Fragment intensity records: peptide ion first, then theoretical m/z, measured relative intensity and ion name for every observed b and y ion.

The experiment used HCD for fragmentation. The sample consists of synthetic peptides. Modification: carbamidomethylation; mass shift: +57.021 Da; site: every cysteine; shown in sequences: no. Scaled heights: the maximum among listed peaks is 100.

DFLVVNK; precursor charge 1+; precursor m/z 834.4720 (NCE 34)
147.113	9	y1+
261.156	36	y2+
263.103	72	b2+
360.224	34	y3+
376.187	100	b3+
459.293	14	y4+
475.255	37	b4+
572.377	5	y5+
574.324	7	b5+

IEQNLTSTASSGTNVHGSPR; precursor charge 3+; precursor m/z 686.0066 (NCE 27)
243.134	24	b2+
272.172	5	y2+
359.204	2	y3+
371.193	12	b3+
416.225	14	y4+
462.736	5	y9++
485.235	12	b4+
506.252	5	y10++
549.768	19	y11++
553.284	19	y5+
585.286	29	y12++
598.320	19	b5+
635.810	26	y13++
679.326	60	y14++
699.367	5	b6+
729.850	100	y15++
766.395	5	y7+
786.399	29	b7+
843.414	40	y17++
867.443	5	y8+
887.447	2	b8+
907.443	29	y18++
924.465	7	y9+
971.964	7	y19++
1011.497	7	y10+
1098.529	7	y11+
1169.566	5	y12+
1270.613	2	y13+

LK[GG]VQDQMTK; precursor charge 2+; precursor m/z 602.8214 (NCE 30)
147.113	14	y1+
248.160	13	y2+
356.229	14	b2+
379.201	6	y3+
455.298	11	b3+
507.260	11	y4+
546.279	28	y8++
583.356	2	b4+
622.286	14	y5+
698.383	3	b5+
750.345	30	y6+
826.442	3	b6+
849.413	100	y7+
957.482	4	b7+
1058.530	3	b8+
1091.551	11	y8+

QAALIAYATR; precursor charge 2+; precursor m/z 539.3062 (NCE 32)
136.074	3	Y immonium
175.119	8	y1+
200.103	19	b2+
271.140	19	b3+
276.167	3	y2+
347.204	9	y3+
384.224	7	b4+
510.267	29	y4+
581.304	100	y5+
694.388	70	y6+
807.472	29	y7+
878.509	50	y8+
949.547	9	y9+

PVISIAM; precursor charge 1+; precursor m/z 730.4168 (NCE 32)
197.128	100	b2+
221.095	12	y2+
310.213	43	b3+
397.245	62	b4+
421.212	4	y4+
510.329	10	b5+
581.366	10	b6+

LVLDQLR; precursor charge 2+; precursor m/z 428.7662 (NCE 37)
175.119	62	y1+
213.160	22	b2+
288.203	19	y2+
416.262	72	y3+
531.289	36	y4+
644.373	100	y5+
743.441	16	y6+